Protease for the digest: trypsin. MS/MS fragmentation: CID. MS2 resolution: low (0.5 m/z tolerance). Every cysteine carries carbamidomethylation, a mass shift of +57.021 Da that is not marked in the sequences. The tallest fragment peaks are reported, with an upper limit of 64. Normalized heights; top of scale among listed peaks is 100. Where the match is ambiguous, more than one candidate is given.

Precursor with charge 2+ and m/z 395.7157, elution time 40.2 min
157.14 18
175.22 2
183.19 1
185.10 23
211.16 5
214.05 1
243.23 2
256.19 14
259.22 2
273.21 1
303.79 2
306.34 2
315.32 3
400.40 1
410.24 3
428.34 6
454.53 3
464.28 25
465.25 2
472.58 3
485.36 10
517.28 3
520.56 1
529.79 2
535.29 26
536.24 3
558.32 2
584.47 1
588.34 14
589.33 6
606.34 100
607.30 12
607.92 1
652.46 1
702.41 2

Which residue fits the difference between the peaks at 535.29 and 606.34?
Delta = 71.05; match: alanine (A) (residue mass 71.04).

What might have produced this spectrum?
ALAATGMR
Confidence in the match: almost certain
Alternative assignments: none close

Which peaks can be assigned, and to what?
464.28 y4, 535.29 y5, 606.34 y6, 303.79 y6 2+, 185.10 b2, 256.19 b3, 428.34 b5, 485.36 b6, 517.28 y5-H2O, 259.22 y5-H2O 2+, 410.24 b5-H2O, 157.14 a2 or y1-H2O, 588.34 y6-H2O or a7, 465.25 y4 M+1, 536.24 y5 M+1, 607.30 y6 M+1

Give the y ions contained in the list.
y4, y5 and y6.

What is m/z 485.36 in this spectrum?
Assignment for m/z 485.36: b6, i.e. the first 6 residues (ALAATG), charge 1+.

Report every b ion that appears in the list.
b2, b3, b5 and b6.

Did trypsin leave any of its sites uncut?
Missed cleavages: none.